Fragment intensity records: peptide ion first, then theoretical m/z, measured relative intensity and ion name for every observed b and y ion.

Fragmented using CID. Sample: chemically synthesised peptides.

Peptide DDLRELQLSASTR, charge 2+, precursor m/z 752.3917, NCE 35
637.365 100 y11^2
694.878 14 y12^2
875.495 1 y8
1004.537 2 y9

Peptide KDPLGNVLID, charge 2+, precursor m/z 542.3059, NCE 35
244.129 2 b2
247.129 16 y2
360.213 4 y3
362.703 2 b7^2
419.245 21 b8^2
454.266 8 b4
459.281 5 y4
475.787 100 b9^2
511.287 2 b5
625.330 4 b6
630.346 5 y6
724.399 16 b7
837.483 63 b8
840.483 6 y8
950.567 10 b9

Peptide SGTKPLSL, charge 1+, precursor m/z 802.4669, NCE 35
246.108 2 b3
374.203 11 b4
429.271 59 y4
471.256 8 b5
557.366 21 y5
584.340 58 b6
658.413 10 y6
671.372 100 b7
715.435 2 y7

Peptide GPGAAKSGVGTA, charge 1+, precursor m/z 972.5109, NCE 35
354.177 13 b5
482.272 20 b6
491.246 2 y6
569.304 15 b7
619.341 18 y7
626.326 11 b8
690.378 19 y8
725.394 100 b9
761.415 8 y9
782.416 22 b10
818.437 22 y10
883.463 62 b11

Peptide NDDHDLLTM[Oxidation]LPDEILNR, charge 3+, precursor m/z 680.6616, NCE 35
289.162 4 y2
402.246 10 y3
428.730 42 y7^2
485.272 9 y8^2
515.330 7 y4
536.224 36 b9^2
558.790 4 y9^2
592.766 37 b10^2
597.190 2 b5
609.313 13 y10^2
641.293 5 b11^2
644.373 9 y5
665.855 3 y11^2
698.806 1 b12^2
710.274 2 b6
759.400 8 y6
763.327 7 b13^2
819.869 12 b14^2
823.358 9 b7
856.452 100 y7
876.411 12 b15^2
905.954 3 y15^2
924.406 6 b8
933.433 4 b16^2
969.536 9 y8
1071.441 12 b9
1116.572 1 y9
1184.525 22 b10